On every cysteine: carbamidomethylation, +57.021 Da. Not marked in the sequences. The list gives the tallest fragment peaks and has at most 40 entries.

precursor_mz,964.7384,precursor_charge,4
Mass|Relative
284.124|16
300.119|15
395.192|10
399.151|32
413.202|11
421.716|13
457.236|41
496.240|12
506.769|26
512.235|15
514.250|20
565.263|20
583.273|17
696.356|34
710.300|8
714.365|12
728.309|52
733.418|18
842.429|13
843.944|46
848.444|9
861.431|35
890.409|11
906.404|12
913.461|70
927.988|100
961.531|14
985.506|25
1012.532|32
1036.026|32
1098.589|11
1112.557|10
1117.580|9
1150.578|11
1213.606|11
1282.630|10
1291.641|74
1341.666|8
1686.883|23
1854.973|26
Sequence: (+26)-EGSITSIQAVYVPADDLTDPAPATTFAHLDGTTVLSR (confidence 0.40)
Marked peaks: 284.124 = internal PAD; 300.119 = b3; 395.192 = b4-H2O; 399.151 = internal PADD; 413.202 = b4; 496.240 = b5-H2O; 512.235 = internal PADDL; 514.250 = b5; 583.273 = b6-H2O; 696.356 = b7-H2O; 714.365 = b7; 733.418 = y7; 842.429 = b8; 843.944 = y16++; 848.444 = y8; 861.431 = y25+++; 913.461 = b9; 927.988 = y18++; 961.531 = y9; 985.506 = y19++; 1012.532 = b10; 1036.026 = y20++; 1098.589 = y10; 1282.630 = y25-H2O++; 1291.641 = y25++; 1686.883 = y16; 1854.973 = y18

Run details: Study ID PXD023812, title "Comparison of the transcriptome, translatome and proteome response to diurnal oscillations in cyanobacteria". Derived from Synechocystis sp. PCC 6803 substr. GT-I. Digestion of the proteins employed trypsin. Instrument: Q Exactive HF; fragmentation: HCD.